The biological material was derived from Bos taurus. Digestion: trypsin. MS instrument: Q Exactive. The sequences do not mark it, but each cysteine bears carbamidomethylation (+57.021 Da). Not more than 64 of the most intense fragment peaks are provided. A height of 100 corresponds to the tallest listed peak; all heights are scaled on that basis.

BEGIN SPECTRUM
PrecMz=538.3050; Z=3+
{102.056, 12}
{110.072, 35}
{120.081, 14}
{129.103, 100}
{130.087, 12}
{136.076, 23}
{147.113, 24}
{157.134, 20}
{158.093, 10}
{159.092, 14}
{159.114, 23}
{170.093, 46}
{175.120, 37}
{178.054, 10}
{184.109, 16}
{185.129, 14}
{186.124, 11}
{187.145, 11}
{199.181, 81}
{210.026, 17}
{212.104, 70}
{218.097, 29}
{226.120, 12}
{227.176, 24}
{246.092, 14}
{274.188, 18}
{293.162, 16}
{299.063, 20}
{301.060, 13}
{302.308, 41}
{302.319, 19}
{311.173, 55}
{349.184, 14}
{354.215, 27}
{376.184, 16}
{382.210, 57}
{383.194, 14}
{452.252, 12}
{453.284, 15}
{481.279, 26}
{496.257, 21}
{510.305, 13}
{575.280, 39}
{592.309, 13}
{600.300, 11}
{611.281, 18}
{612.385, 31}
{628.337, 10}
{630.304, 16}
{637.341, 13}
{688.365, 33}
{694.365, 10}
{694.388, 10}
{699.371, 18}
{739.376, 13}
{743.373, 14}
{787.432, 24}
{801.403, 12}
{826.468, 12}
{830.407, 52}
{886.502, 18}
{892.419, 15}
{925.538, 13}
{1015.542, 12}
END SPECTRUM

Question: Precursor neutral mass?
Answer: By the relation M = (m/z − 1.00728) × 3, M is 1611.893 Da.

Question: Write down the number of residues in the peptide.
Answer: The peptide has 15 residues.

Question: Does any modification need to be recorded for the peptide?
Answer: The answer is no.

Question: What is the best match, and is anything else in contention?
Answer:
#1 IIAGDKEVVIAQNDK (99%)

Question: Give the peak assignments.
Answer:
102.056 Imm-E
129.103 y1-H2O
130.087 y1-NH3
147.113 y1
199.181 a2
227.176 b2
376.184 y3
452.252 b5-H2O
575.280 y5
688.365 y6
787.432 y7
826.468 b8
886.502 y8
925.538 b9
1015.542 y9

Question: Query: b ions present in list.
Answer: b2, b8 and b9.

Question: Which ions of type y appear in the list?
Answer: y1, y3, y5, y6, y7, y8 and y9.